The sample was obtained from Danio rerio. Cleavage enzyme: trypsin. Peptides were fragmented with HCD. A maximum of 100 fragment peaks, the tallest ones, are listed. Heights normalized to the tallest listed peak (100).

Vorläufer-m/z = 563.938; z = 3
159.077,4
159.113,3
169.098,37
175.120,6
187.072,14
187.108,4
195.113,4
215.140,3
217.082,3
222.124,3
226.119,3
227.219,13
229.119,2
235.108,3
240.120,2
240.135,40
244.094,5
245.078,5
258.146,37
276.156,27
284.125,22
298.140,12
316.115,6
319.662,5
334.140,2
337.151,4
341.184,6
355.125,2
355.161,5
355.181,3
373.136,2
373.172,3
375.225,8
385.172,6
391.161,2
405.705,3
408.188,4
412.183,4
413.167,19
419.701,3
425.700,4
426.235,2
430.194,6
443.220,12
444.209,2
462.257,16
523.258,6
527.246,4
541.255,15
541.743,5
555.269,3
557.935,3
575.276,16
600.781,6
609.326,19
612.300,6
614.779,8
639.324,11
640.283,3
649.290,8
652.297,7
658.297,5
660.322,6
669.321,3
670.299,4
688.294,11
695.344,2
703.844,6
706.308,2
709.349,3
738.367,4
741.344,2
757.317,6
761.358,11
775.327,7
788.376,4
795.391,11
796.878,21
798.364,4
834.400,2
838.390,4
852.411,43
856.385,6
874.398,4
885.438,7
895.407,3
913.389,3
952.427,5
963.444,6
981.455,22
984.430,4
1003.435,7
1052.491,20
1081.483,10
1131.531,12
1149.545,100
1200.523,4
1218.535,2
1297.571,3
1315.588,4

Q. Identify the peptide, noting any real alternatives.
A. {"PADEKPAEGGEFSVEK": "99%"}

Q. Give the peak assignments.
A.
int(AD-CO): 159.077
int(SV-CO): 159.113
b2: 169.098
int(AD): 187.072
int(SV): 187.108
int(DE-CO): 217.082
int(VE): 229.119
int(FS): 235.108
int(EGG): 244.094
int(DE): 245.078
y2-H2O: 258.146
y2: 276.156
b3: 284.125
int(PAE): 298.140
int(ADE): 316.115
b6++: 319.662
int(GEF): 334.140
int(PAEG): 355.161
b7++: 355.181
int(EGGE): 373.136
int(DEK): 373.172
y3: 375.225
a4: 385.172
int(GGEF): 391.161
int(PAEGG): 412.183
b4: 413.167
b8++: 419.701
int(EKPA): 426.235
int(ADEK): 444.209
y4: 462.257
p-H2O+++: 557.935
y11++: 575.276
y5: 609.326
b12++: 614.779
y12++: 639.324
b13-H2O++: 649.290
b13++: 658.297
y13++: 703.844
b7: 709.349
y6: 738.367
y14++: 761.358
y7: 795.391
y15++: 796.878
y8-H2O: 834.400
b8: 838.390
y8: 852.411
y9-H2O: 963.444
y9: 981.455
y10: 1052.491
b11: 1081.483
y11-H2O: 1131.531
y11: 1149.545
b13-H2O: 1297.571
b13: 1315.588

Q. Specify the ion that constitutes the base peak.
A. The ion y11 accounts for m/z 1149.545: the last 11 residues (PAEGGEFSVEK), charge 1+.

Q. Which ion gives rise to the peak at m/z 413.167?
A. Peak at m/z 413.167, assigned b4: the first 4 residues (PADE), charge 1+.

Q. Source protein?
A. SERPINE1 mRNA-binding protein 1 isoform X1 (serbp1a, F1Q5Q3), residues 142 to 157.

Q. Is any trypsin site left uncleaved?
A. There are none.